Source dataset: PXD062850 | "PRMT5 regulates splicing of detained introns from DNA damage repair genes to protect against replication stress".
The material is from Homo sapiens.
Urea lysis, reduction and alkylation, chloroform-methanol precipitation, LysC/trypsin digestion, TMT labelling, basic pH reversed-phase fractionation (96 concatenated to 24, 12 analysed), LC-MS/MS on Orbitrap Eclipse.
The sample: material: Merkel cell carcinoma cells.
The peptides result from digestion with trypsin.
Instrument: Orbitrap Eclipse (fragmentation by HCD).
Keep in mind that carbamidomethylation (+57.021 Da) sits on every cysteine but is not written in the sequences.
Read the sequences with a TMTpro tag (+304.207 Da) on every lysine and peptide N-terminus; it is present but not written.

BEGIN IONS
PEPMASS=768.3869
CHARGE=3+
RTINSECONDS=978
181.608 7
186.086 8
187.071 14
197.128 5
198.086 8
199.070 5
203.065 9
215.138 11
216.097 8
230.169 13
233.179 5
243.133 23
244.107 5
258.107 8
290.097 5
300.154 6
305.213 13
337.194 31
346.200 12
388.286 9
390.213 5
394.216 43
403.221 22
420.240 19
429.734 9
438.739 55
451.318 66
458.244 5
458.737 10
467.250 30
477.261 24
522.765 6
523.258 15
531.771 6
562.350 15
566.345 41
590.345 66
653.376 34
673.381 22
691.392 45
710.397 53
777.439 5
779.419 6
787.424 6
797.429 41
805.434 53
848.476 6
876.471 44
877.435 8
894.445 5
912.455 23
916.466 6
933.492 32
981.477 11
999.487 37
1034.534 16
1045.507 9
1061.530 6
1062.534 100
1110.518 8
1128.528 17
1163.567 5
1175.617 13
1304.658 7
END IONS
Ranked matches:
1) DGLTNAGELESDSGSDK - 99%
Elemental formula: C82[13C]14H157N21[15N]4O39
Calculated mass: 2302.1422 Da
Precursor error: -1.4 ppm
Explained intensity: 76%
Backbone bonds with an ion: 16 of 16
Organism: Homo sapiens
Assignments: 451.318 is y1; 566.345 is y2; 653.376 is y3; 710.397 is y4; 797.429 is y5; 912.455 is y6; 999.487 is y7; 1128.528 is y8; 420.240 is b1; 477.261 is b2; 590.345 is b3; 691.392 is b4; 805.434 is b5; 876.471 is b6; 933.492 is b7; 1062.534 is b8; 1175.617 is b9; 1304.658 is b10; 779.419 is y5-H2O; 390.213 is y5-H2O++; 894.445 is y6-H2O; 981.477 is y7-H2O; 1110.518 is y8-H2O; 673.381 is b4-H2O; 787.424 is b5-H2O; 916.466 is b7-NH3; 1045.507 is b8-NH3; 562.350 is a3; 777.439 is a5; 848.476 is a6; 1034.534 is a8; 186.086 is int NA; 187.071 is int GE; 197.128 is int LT-H2O; 198.086 is int TN-H2O; 203.065 is int SD; 215.138 is int LT; 216.097 is int TN; 243.133 is int EL; 258.107 is int AGE; 290.097 is int SDS; 300.154 is int GEL; 305.213 is tag ion